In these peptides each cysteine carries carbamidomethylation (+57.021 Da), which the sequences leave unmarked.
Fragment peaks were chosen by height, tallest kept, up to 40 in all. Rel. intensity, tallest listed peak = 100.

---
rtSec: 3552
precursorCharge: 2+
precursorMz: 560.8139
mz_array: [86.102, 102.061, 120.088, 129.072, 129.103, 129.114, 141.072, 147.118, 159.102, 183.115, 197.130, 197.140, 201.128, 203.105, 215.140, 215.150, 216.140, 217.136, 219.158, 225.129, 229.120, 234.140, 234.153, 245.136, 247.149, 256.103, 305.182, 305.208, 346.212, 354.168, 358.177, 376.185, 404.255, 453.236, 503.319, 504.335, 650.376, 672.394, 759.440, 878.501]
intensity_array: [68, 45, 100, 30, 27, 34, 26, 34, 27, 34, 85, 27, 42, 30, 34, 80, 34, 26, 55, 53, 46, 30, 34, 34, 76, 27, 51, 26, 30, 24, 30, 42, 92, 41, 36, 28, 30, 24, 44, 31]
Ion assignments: 404.26 -> y4, 225.13 -> b2-18, 305.18 -> y3, 376.19 -> internal-EVF, 453.24 -> b4-18, 503.32 -> y5, 215.14 -> a2, 216.14 -> y2-18, 147.12 -> y1, 878.50 -> y8, 358.18 -> internal-EVF-18, 234.14 -> y2, 346.21 -> internal-VFV, 650.38 -> y6, 129.10 -> y1-18, 354.17 -> b3-18
First choice: EIEVFVVASK
Match probability: 0.99
Calculated mass: 1119.6176 Da
Backbone bonds with an ion: 7 of 9
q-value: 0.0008
Protein match: Flavin prenyltransferase UbiX (ubiX, O26011)
Protein positions: 26-35
Species: Helicobacter pylori
Order not shown by the fragments: E1-I2, E3-V4

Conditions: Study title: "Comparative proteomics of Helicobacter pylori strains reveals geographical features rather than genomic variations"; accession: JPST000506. Experimental condition: organism: Helicobacter pylori. Proteolysis was carried out with trypsin.